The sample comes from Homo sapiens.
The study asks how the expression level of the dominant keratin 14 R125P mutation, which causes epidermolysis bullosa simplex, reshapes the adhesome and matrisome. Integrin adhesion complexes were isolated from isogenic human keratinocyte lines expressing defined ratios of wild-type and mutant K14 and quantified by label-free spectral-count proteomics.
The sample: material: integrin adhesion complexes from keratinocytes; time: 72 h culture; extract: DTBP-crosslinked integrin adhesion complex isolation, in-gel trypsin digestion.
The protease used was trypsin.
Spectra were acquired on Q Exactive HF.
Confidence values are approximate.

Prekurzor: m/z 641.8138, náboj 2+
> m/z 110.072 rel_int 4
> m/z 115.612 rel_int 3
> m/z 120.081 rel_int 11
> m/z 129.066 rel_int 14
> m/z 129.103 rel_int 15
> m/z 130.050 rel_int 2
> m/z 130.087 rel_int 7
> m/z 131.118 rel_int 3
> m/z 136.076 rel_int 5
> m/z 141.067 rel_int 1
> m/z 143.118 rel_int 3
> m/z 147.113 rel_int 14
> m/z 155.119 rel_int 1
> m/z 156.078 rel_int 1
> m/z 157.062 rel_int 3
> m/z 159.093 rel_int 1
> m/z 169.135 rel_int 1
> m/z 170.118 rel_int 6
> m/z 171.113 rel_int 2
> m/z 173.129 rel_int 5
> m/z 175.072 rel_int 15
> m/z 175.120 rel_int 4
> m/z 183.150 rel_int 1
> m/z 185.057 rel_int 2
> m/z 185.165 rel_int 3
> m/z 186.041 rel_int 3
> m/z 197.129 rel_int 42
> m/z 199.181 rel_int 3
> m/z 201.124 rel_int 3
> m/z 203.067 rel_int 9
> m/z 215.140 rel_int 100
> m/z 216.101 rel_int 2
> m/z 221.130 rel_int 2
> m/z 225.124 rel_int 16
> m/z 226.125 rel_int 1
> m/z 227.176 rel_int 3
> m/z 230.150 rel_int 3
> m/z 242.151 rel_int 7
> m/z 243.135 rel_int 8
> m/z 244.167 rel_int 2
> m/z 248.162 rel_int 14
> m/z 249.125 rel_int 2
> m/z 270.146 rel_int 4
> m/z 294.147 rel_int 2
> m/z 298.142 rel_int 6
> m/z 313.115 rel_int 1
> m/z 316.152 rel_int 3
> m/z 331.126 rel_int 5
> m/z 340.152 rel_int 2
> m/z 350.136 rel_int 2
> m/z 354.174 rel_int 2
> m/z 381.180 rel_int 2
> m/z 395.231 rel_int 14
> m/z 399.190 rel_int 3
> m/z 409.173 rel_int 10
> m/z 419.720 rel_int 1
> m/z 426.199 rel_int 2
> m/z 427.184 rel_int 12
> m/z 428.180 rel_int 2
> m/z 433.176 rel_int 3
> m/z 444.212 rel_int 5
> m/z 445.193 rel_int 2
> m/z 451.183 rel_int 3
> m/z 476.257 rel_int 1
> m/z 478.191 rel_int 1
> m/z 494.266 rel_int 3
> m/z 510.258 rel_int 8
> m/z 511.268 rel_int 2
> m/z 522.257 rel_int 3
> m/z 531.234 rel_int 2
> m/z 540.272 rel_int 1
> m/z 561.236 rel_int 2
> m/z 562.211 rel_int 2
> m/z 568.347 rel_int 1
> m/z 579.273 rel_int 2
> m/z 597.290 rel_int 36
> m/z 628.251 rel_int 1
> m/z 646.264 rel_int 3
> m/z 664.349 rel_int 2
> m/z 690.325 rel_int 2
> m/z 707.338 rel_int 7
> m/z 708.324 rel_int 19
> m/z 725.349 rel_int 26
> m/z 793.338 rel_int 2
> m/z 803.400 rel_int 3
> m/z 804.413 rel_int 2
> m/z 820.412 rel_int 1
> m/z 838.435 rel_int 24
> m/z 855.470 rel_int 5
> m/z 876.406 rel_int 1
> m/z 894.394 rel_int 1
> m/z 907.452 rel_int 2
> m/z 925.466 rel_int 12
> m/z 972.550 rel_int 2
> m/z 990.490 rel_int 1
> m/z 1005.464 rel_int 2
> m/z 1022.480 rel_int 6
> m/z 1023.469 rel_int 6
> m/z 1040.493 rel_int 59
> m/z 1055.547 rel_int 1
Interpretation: EIN[+0.9840]SLQSDFTK, 0.99
PTMs: deamidation on N3 | Species: Homo sapiens | Precursor neutral mass: 1281.613 Da | Residues the ladder does not order: E1-I2
Matched peaks:
y1: 147.113
y2: 248.162
y3: 395.231
y4: 510.258
y5: 597.290
y6: 725.349
y7: 838.435
y7 2+: 419.720
y8: 925.466
y9: 1040.493
b2: 243.135
b4: 445.193
y1-H2O: 129.103
y1-NH3: 130.087
y2-H2O: 230.150
y6-H2O: 707.338
y6-NH3: 708.324
y6-H2O 2+: 354.174
y8-H2O: 907.452
y9-H2O: 1022.480
y9-NH3: 1023.469
b2-H2O: 225.124
b3-H2O: 340.152
b4-H2O: 427.184
b5-H2O: 540.272
a2: 215.140
int(SL-CO): 173.129
int(N[+0.9840]S-CO): 175.072
int(N[+0.9840]S-H2O): 185.057
int(SL): 201.124
int(N[+0.9840]S): 203.067
int(QS): 216.101
int(FT-CO): 221.130
int(LQ): 242.151
int(FT): 249.125
int(IN[+0.9840]S-H2O): 298.142
int(QSD-H2O): 313.115
int(IN[+0.9840]S): 316.152
int(QSD): 331.126
int(SDF): 350.136
int(N[+0.9840]SLQ): 444.212
int(SDFT): 451.183
imm(F): 120.081